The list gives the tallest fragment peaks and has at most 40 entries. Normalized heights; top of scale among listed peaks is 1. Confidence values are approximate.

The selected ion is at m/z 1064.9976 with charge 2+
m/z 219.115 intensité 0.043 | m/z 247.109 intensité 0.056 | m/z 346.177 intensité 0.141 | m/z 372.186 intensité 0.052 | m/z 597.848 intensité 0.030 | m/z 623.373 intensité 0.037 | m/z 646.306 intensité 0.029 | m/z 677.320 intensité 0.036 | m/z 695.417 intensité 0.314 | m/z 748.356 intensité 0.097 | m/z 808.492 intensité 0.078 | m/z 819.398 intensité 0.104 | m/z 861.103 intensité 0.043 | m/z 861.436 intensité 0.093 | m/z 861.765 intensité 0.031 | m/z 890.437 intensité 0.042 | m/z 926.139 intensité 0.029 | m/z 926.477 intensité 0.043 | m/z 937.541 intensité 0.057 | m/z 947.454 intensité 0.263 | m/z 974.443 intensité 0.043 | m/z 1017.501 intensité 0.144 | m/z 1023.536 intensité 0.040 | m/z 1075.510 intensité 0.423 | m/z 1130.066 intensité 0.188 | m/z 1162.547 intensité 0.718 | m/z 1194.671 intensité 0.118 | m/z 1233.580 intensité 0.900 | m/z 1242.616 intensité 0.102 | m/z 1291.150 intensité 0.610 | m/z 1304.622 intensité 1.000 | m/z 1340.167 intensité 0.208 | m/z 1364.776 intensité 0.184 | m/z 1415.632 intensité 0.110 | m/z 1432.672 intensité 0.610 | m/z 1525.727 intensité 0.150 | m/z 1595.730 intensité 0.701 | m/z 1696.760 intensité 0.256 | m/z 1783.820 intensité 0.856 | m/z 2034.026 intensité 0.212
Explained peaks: y5 at 677.320, y6 at 748.356, y7 at 819.398, y8 at 890.437, y9 at 947.454, y11 at 1075.510, y12 at 1162.547, y13 at 1233.580, y14 at 1304.622, y15 at 1432.672, y16 at 1595.730, y17 at 1696.760, y18 at 1783.820, b2 at 247.109, b3 at 346.177, y15-NH3 at 1415.632, a2 at 219.115
Possible peptides:
#1 M(ox)VVSTYQAASGAGAAAMEELR - high
Chemical formula: C88H145N25O32S2 | Mass error: -5.7 ppm | Explained intensity: 69% | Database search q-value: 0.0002 | From protein: aspartate-semialdehyde dehydrogenase (PPAR00522_LOCUS15410, A0A7S0V6D5) | Residues: 185-205 | Observed mass: 2127.981 Da

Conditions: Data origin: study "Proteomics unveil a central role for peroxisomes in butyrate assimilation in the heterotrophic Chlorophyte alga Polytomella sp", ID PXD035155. organism=Polytomella sp. SAG 198.80. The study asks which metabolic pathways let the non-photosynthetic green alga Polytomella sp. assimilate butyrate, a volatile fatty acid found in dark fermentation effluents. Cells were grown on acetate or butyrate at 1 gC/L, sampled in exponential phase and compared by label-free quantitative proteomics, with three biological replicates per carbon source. Experimental condition: strain: SAG 198.80; material: cells; medium: HAP medium with acetate (1 gC/L); time: exponential growth phase. Proteins were subjected to digestion with trypsin. Note that the instrument was Q Exactive HF.